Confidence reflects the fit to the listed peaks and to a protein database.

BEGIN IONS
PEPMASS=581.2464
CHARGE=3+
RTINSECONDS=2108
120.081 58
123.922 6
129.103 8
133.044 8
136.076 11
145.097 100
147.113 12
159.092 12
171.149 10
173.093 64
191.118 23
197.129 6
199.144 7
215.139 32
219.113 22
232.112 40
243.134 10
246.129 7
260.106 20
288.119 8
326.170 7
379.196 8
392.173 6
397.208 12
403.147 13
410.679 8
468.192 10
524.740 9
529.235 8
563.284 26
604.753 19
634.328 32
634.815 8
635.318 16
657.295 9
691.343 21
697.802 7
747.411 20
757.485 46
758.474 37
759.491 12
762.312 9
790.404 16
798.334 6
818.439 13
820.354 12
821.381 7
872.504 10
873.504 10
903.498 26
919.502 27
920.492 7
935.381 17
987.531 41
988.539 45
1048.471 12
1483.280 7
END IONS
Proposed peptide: FAEWC[Carbamidomethyl]LDYGAHGC[Carbamidomethyl]R
Confidence: secure
Mods: carbamidomethylation on C5 and carbamidomethylation on C13 | Formula: C76H104N22O22S2 | Precursor mass error: +2.1 ppm | Share of listed intensity explained: 24% | Bond coverage: 9 of 13 | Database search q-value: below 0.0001 | Source protein: LanC-like protein 2 (LANCL2, Q9NS86) | Location: 396-409 | Measured neutral mass: 1740.717 Da | Order taken from the database: F1-A2, G9-A10, G12-R14
Explained peaks: 120.081 [imm(F)] | 133.044 [imm(C(cam))] | 136.076 [imm(Y)] | 159.092 [imm(W)] | 191.118 [a2] | 219.113 [b2] | 392.173 [y3] | 410.679 [y7++] | 468.192 [y8++] | 524.740 [y9++] | 529.235 [y4] | 604.753 [y10++] | 657.295 [y6] | 697.802 [y11++] | 762.312 [y12++] | 820.354 [y7] | 935.381 [y8] | 1048.471 [y9]

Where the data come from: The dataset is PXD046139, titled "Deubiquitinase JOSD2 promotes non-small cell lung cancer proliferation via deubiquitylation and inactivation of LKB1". Taxonomy: Homo sapiens. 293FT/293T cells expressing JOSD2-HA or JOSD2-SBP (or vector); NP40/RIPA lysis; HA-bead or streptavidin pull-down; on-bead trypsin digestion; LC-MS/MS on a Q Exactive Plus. Conditions of this sample: material: cell lysate affinity pull-down. The enzyme used for digestion was trypsin. Instrument = Q Exactive Plus; fragmentation = HCD.